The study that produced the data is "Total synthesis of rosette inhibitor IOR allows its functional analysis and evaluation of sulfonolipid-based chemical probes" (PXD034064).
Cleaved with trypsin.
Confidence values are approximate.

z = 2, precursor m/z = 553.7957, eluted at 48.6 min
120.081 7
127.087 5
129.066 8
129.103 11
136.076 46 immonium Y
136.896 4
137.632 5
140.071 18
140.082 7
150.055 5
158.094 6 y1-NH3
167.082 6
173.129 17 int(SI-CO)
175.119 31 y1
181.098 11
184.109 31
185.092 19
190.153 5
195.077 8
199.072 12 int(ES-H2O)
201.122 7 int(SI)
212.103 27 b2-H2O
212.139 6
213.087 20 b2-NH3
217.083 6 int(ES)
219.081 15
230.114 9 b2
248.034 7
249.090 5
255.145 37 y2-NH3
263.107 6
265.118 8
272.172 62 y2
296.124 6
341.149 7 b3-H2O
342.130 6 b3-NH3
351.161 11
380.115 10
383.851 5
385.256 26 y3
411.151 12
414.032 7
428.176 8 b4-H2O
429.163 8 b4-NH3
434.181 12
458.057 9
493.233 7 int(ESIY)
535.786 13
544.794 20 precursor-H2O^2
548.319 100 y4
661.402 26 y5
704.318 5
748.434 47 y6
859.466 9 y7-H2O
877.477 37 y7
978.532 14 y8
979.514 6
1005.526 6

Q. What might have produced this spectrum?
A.
1) QTESIYIPR	99%

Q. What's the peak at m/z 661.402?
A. m/z 661.402 is labelled y5, which refers to the last 5 residues (IYIPR), charge 1+.